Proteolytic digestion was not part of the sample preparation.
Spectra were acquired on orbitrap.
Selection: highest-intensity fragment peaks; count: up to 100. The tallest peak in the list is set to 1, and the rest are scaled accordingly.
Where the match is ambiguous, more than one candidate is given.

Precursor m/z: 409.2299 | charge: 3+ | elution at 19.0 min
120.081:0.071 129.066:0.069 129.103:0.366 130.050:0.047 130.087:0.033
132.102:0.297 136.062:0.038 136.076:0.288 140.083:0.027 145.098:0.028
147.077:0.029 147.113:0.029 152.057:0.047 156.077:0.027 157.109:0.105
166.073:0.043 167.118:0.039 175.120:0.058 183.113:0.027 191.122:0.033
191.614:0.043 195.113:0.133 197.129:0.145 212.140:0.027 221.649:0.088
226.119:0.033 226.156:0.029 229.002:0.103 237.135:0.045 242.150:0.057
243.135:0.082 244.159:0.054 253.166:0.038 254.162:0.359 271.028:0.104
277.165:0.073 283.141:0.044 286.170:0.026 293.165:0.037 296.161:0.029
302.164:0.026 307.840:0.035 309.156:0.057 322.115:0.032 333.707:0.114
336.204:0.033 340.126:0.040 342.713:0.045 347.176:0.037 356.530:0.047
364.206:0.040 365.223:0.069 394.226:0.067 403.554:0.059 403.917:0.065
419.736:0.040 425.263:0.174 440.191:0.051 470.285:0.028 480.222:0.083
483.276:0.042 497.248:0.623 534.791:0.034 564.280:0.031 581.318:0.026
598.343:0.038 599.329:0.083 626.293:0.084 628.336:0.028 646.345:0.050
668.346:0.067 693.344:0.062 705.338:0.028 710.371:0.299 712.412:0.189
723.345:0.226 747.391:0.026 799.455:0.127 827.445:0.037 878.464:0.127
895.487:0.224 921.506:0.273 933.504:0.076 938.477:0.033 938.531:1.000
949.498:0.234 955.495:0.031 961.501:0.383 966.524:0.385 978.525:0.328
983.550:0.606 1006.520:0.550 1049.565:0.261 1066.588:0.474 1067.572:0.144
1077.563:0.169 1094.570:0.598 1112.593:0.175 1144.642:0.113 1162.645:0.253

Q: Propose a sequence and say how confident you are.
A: RPQDGRKGAQL
Match confidence: high

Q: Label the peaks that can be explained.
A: 132.10 [y1], 365.22 [y7++], 254.16 [b2], 191.61 [b3++], 497.25 [b4], 710.37 [b6], 419.74 [b7++], 895.49 [b8], 966.52 [b9], 242.15 [y2-H2O], 243.14 [y2-NH3], 712.41 [y7-NH3], 827.45 [y8-NH3], 955.50 [y9-NH3], 237.14 [b2-NH3], 364.21 [b3-H2O], 480.22 [b4-NH3], 693.34 [b6-NH3], 347.18 [b6-NH3++], 878.46 [b8-NH3], 949.50 [b9-NH3], 1077.56 [b10-NH3], 938.53 [a9], 403.55 [precursor-NH3+++]

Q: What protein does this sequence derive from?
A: Zinc finger protein 831 (ZNF831, Q5JPB2), residues 1012 to 1022.